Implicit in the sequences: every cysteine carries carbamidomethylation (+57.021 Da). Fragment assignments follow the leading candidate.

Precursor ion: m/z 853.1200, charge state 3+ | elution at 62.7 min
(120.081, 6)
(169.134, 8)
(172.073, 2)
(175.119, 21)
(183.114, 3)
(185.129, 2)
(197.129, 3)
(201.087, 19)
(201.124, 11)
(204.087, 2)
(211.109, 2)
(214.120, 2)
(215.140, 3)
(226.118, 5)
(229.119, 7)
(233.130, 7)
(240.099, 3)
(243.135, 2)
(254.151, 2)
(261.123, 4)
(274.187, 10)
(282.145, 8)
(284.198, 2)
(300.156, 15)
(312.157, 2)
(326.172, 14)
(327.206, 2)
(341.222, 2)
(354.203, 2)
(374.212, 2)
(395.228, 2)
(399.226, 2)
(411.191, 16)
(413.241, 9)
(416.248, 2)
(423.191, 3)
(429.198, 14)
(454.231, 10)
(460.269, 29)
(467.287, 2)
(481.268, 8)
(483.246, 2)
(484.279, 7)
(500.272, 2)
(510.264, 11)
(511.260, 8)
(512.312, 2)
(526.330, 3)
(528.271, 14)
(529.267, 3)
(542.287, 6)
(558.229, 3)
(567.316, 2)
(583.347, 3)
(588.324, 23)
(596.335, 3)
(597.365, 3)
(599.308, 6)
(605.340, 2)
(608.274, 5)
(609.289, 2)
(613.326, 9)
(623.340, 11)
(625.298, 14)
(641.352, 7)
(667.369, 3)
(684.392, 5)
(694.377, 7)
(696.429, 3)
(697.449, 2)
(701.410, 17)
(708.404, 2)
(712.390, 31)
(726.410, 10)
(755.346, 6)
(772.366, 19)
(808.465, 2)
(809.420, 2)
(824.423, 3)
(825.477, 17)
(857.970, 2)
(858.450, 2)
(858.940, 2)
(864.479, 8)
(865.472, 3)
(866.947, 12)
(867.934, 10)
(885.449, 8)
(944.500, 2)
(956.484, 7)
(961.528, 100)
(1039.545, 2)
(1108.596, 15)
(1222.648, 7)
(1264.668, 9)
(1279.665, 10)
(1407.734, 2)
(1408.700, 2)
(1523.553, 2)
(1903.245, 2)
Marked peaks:
  961.528 y7
  712.390 b7
  460.269 y3
  588.324 y4
  175.119 y1
  201.087 int(AE)
  825.477 b8
  701.410 y5
  411.191 b4-H2O
  300.156 b3
  1108.596 y8
  326.172 int(PVE)
  528.271 b5
  429.198 b4
  866.947 y14++
  201.124 a2
  623.340 b6-H2O
  510.264 b5-H2O
  1279.665 y10
  274.187 y2
  454.231 int(PVEQ)
  413.241 int(AEVI)
  481.268 y7++
  864.479 y6
  169.134 int(PV-CO)
  282.145 b3-H2O
  233.130 int(PY-CO)
  1222.648 y9
  641.352 b6
  229.119 b2
  694.377 b7-H2O
  120.081 immonium F
  684.392 y5-NH3
  261.123 int(PY)
  197.129 int(PV)
  399.226 int(VAEV)
  500.272 a5
  1407.734 y11
  211.109 b2-H2O
  809.420 y13-H2O++
  944.500 y7-NH3
  172.073 int(GN)
  284.198 int(VIA)
  185.129 int(IA)
  374.212 int(PYL)
Putative peptide: EVAEVIALPVEQGNFPYLQWVR
Probability: 99%
Chemical formula: C120H181N29O33
Monoisotopic mass: 2556.3377 Da
Organism: Homo sapiens
Further peaks fit a co-eluting peptide: VNLIPQITSIYEWK, charge 2, m/z 852.48; its peaks: b2 214.120, b3 327.206, y4 625.298, y8 1039.545, y10 1264.668

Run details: Sample from Homo sapiens. Fragment ions were generated by HCD.